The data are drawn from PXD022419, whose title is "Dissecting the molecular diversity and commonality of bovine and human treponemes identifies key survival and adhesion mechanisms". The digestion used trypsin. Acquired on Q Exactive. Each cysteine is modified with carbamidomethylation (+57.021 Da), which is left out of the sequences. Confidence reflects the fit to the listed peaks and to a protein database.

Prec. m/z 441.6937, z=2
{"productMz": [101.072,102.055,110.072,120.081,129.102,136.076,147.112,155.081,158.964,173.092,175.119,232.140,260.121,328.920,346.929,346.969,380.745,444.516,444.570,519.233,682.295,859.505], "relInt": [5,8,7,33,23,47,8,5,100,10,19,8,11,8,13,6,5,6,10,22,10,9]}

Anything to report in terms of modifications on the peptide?
No, there is none to report.

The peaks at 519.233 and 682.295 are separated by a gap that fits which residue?
With a residue mass of 163.063, tyrosine (Y) matches the gap of 163.062.

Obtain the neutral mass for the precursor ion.
881.373 Da, i.e. (m/z − 1.00728) × 2.

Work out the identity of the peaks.
E immonium 102.06, Y immonium 136.08, a_2 173.09, y_1 175.12, y_4^2 260.12, y_4 519.23, y_5 682.30

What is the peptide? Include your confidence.
AEYPSCR
ID confidence: good

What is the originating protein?
Beta-galactosidase (FUT82_03080, A0AAE6M6U5, Treponema phagedenis), residues 353 to 359; the same sequence is also encoded elsewhere (other genes: 1).

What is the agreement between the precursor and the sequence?
m/z (calc) = 441.6924; error = +3.1 ppm.